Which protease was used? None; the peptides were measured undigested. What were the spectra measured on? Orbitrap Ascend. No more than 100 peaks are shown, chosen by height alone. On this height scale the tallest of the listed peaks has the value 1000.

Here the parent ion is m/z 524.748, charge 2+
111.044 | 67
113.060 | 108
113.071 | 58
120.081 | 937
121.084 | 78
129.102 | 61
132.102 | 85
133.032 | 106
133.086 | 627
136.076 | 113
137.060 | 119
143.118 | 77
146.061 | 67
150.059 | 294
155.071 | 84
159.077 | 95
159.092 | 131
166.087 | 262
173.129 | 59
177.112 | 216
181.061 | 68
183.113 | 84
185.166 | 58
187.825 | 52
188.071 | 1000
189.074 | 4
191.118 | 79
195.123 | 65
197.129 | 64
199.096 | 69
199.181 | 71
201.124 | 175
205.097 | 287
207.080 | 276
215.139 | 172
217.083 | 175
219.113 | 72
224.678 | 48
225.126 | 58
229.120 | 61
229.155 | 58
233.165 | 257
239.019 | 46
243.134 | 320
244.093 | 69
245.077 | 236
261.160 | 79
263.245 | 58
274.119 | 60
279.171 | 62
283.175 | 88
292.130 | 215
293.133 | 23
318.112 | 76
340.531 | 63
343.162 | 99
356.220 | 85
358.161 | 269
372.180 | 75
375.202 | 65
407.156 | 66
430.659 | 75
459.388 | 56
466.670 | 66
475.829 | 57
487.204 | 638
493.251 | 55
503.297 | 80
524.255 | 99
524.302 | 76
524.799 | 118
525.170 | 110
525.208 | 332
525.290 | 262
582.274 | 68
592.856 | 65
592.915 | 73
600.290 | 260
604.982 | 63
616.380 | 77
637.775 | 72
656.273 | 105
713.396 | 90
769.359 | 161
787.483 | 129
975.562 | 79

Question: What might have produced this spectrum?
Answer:
1) DELEIIEGM, 0.99

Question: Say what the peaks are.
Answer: 487.20 b(4), 150.06 y(1), 207.08 y(2), 358.16 b(3), 600.29 b(5), 245.08 b(2), 217.08 a(2), 356.22 LEI internal, 318.11 y(3)-H2O, 372.18 ELE internal, 582.27 b(5)-H2O